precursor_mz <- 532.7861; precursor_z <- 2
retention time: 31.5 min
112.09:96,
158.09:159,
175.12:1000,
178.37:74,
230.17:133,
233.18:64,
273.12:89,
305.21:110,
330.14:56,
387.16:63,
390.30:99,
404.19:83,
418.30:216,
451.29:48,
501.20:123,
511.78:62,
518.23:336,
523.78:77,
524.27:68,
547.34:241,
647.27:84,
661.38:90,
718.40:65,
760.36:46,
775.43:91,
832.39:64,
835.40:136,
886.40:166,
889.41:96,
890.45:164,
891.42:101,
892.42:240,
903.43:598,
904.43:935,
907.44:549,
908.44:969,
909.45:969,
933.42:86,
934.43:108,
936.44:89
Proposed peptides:
1. [TMTpro]-LENGGDR (99%)
Bond coverage: 6 of 6; From protein: Scavenger receptor cysteine-rich domain-containing protein DMBT1 (Dmbt1, Q60997); Taxon: Mus musculus; Residues whose order the peaks leave open: none
Peaks accounted for:
ion	m/z
immonium R-17	112.09
y1-17	158.09
y1	175.12
y2-17	273.12
tag ion	305.21
y3-17	330.14
y4-17	387.16
a1	390.30
y4	404.19
b1	418.30
y5-17	501.20
y5	518.23
precursor-18^2	523.78
precursor-17^2	524.27
b2	547.34
y6	647.27
b3	661.38
b4	718.40
b5	775.43
b6	890.45

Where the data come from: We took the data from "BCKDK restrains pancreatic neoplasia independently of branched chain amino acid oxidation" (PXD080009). Species: Mus musculus. Digestion of the proteins employed trypsin. Instrument used: Orbitrap Fusion Lumos. Fragmentation used: HCD.